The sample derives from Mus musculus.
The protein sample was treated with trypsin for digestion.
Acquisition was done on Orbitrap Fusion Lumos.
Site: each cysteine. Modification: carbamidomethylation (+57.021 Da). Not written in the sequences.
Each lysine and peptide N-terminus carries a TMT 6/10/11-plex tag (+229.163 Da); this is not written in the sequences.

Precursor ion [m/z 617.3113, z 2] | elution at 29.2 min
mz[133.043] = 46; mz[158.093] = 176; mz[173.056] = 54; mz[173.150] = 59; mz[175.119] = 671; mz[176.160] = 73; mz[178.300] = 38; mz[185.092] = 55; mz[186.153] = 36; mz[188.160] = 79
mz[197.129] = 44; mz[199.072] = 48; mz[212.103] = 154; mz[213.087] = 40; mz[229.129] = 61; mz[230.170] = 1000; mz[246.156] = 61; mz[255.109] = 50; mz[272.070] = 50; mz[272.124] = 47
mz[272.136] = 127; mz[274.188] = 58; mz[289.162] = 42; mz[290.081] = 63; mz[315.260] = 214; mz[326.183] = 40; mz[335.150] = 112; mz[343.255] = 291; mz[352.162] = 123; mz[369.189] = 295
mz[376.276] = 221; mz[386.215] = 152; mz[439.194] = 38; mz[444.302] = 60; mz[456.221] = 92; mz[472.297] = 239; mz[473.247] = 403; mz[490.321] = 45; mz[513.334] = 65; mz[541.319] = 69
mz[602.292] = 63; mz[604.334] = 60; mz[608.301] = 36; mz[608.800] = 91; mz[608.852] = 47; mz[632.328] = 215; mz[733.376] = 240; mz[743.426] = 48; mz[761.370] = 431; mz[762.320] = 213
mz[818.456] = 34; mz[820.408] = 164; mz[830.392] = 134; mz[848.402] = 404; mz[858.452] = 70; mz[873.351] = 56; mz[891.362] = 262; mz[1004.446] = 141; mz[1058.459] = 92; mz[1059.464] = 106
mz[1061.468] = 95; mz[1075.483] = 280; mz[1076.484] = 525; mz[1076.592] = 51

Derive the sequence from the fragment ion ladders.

The neutral mass is 1232.608 Da for the 2+ precursor at m/z 617.3113.

y ladder as read from the C-terminus, with water plus a proton (19.018) as the base:
y1 175.119: +156.101 = R
y2 289.162: +114.043 = N
y3 386.215: +97.053 = P
y4 473.247: +87.032 = S
y5 602.292: +129.045 = E
y6 762.320: +160.028 = C(+57.02)
y7 891.362: +129.042 = E
From: last y ion; to: whole peptide (MH+); difference: 342.25 = L/I with the terminal +229.16

Take a proton (1.007) as the start and read the b series from the N-terminus:
b1 343.255: +342.248 = L/I with the terminal +229.16
b2 472.297: +129.042 = E
b3 632.328: +160.031 = C(+57.02)
b4 761.370: +129.042 = E
b5 848.402: +87.032 = S
Last b ion to MH+ minus water: 367.20 = a stretch of undetermined residues

So the match is IECESPNR, and its mass works out to 1232.602 Da. The masses do not tell L from I, so that choice is not read from the ladders.

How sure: 0.99
Marked peaks: C(cam) immonium = 133.043; y1-NH3 = 158.093; y1 = 175.119; internal-SP = 185.092; internal-PN = 212.103; cleaved tag = 230.170; internal-EC-H2O = 272.070; y2-NH3 = 272.136; y2 = 289.162; internal-EC = 290.081; a1 = 315.260; b1 = 343.255; y3-NH3 = 369.189; y3 = 386.215; a2 = 444.302; y4-NH3 = 456.221; b2 = 472.297; y4 = 473.247; y5 = 602.292; a3 = 604.334; p-H2O++ = 608.301; p-NH3++ = 608.800; b3 = 632.328; a4 = 733.376; b4 = 761.370; y6 = 762.320; a5 = 820.408; b5-H2O = 830.392; b5 = 848.402; y7-H2O = 873.351; y7 = 891.362